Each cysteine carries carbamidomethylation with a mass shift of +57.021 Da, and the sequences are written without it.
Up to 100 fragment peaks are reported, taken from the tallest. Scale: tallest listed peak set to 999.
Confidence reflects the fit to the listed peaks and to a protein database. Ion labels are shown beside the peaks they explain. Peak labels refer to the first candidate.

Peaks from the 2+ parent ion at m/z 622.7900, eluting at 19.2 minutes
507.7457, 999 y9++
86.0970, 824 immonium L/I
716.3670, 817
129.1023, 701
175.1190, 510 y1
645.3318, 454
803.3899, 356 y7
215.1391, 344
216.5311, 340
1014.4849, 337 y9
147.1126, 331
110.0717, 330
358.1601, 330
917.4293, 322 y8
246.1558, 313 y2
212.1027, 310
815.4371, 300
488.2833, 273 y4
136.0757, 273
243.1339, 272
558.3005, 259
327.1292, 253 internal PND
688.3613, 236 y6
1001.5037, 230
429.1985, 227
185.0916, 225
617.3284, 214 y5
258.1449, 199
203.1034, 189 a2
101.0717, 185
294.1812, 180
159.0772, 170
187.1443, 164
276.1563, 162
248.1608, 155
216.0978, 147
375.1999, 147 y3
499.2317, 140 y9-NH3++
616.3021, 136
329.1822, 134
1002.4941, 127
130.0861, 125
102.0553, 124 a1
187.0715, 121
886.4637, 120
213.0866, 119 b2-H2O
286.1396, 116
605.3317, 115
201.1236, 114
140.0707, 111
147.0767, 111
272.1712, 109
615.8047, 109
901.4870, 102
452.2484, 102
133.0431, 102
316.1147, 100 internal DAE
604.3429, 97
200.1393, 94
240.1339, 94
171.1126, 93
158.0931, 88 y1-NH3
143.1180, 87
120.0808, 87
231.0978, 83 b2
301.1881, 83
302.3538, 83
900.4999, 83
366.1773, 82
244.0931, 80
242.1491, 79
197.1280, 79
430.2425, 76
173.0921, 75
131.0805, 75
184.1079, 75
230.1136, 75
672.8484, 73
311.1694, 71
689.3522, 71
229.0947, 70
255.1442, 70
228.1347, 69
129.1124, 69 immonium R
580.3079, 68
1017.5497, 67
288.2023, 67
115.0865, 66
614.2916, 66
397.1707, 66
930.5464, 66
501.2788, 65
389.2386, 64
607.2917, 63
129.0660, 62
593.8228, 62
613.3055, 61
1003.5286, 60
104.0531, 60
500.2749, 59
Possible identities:
- ETPNDAELEAR [confident]
Modified residues: none; Chemical formula: C50H81N15O22; Mass error: -2.1 ppm; Intensity explained: 32%; Cleavages seen: 9 of 10; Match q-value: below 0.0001; Neutral mass: 1243.565 Da; Order not shown by the fragments: E1-T2
Another precursor seems to contribute: LEDAVASGAASPR (2+, m/z 622.32): b2 = 243.1339; y2 = 272.1712; b3 = 358.1601; b4 = 429.1985; y4 = 430.2425; y5 = 501.2788; y6 = 558.3005; y7 = 645.3318; y8 = 716.3670; y9 = 815.4371; y11 = 1001.5037

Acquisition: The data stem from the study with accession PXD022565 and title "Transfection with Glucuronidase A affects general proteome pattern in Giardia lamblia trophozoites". The sample was taken from Giardia duodenalis assemblage B. Conditions of this sample: strain: WBC6; material: trophozoites; genotype: wild type (untransfected); medium: modified TYI-S-33. Protein digestion was performed with trypsin. Instrument: Q Exactive HF (fragmentation by HCD).